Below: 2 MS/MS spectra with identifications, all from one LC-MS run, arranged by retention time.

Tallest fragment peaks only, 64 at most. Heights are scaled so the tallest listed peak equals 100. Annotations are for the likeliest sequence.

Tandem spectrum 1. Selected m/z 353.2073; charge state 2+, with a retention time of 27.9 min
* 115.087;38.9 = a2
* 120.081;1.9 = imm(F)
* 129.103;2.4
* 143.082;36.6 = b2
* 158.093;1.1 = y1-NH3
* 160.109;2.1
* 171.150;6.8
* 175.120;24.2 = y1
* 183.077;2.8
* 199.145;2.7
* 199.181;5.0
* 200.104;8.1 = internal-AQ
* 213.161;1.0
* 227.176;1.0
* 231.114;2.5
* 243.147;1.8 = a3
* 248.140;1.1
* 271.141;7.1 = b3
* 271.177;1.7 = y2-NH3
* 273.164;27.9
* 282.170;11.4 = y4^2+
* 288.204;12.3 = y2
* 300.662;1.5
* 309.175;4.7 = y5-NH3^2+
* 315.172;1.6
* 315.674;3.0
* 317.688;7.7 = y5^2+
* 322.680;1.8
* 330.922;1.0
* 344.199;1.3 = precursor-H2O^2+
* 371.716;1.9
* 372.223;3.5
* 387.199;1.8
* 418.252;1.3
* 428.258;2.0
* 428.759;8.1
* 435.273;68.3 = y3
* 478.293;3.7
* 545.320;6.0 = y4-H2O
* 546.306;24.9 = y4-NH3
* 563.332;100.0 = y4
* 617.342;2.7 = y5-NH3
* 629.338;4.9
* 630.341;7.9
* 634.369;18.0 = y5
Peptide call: AAQFLR (prob. 99%)
Theoretical neutral mass: 704.3970 Da

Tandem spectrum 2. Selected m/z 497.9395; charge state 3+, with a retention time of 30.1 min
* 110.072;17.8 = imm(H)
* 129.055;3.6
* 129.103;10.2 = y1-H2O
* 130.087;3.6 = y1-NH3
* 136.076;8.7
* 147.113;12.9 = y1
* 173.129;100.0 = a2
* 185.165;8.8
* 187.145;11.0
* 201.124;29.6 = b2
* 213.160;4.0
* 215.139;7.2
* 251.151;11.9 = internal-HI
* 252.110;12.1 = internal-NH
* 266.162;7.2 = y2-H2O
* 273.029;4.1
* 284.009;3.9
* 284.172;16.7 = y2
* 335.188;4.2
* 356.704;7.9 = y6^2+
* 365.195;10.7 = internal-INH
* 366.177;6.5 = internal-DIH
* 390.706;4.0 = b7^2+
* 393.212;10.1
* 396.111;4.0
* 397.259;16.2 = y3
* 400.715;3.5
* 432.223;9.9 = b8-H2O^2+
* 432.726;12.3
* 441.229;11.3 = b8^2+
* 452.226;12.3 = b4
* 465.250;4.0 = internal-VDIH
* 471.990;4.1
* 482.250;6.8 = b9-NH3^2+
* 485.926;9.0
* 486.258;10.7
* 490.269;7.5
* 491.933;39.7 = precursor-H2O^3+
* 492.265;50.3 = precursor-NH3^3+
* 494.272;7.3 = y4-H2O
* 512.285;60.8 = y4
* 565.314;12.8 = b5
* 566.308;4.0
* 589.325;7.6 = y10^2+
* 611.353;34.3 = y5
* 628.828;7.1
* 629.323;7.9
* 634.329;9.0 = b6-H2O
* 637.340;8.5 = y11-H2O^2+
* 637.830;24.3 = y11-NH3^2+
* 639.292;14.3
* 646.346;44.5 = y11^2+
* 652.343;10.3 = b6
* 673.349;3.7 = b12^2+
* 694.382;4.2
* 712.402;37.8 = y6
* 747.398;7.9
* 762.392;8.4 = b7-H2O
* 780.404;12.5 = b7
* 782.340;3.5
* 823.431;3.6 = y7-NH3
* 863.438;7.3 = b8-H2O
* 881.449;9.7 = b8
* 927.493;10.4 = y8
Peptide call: SINHISQTVDIHK (prob. 99%)
Theoretical neutral mass: 1490.7841 Da

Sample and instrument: Taxon: Homo sapiens. Precursor fragmentation: HCD.